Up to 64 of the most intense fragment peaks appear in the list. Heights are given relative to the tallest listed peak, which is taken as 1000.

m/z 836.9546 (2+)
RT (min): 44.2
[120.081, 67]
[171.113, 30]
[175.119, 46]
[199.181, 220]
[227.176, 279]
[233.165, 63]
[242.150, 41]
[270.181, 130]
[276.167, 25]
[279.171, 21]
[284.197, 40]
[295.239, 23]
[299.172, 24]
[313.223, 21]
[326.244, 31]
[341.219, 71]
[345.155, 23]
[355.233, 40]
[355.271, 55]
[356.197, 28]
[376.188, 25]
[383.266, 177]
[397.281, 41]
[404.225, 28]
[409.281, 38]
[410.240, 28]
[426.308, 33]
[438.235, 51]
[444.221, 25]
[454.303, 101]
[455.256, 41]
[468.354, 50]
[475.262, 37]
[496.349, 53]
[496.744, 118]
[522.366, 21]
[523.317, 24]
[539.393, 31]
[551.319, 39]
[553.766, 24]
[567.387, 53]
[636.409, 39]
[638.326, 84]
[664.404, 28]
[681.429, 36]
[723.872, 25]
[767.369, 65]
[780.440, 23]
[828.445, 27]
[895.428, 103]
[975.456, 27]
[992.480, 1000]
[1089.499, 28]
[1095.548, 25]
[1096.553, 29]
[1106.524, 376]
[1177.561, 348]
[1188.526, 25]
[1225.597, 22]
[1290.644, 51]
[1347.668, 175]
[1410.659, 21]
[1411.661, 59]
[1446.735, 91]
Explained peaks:
171.113 → internal GL
175.119 → y1
199.181 → a2
227.176 → b2
242.150 → internal GLA
270.181 → internal IVG
276.167 → y2
299.172 → internal LAN
326.244 → b3
341.219 → internal VGLA
355.271 → a4
356.197 → internal GLAN
383.266 → b4
404.225 → y3
468.354 → a5
475.262 → y4
496.349 → b5
496.744 → y9^2+
539.393 → a6
553.766 → y10^2+
567.387 → b6
638.326 → y5
664.404 → b7-17
681.429 → b7
723.872 → y14^2+
767.369 → y6
828.445 → precursor-17^2+
895.428 → y8
975.456 → y9-17
992.480 → y9
1089.499 → y10-17
1106.524 → y10
1177.561 → y11
1290.644 → y12
1347.668 → y13
1446.735 → y14
Proposed peptides:
- LIVGLANPGAEYAQTR 99%
Modifications: none; Mass error: +0.1 ppm; Intensity explained: 80%; Bonds covered: 13 of 15; Protein's organism: Photorhabdus laumondii; Stretches of unproven order: G9-A10

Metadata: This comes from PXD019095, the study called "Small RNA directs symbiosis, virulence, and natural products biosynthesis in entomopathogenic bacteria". Sample from Photorhabdus laumondii. The study examines how the Hfq-dependent small RNA ArcZ controls specialized metabolite production in entomopathogenic bacteria by base-pairing with the mRNA of the repressor HexA. Label-free proteomics of bacterial cell pellets was used alongside transcriptomics to describe the regulon. The proteins underwent trypsin digestion. Analysis was carried out on Q Exactive.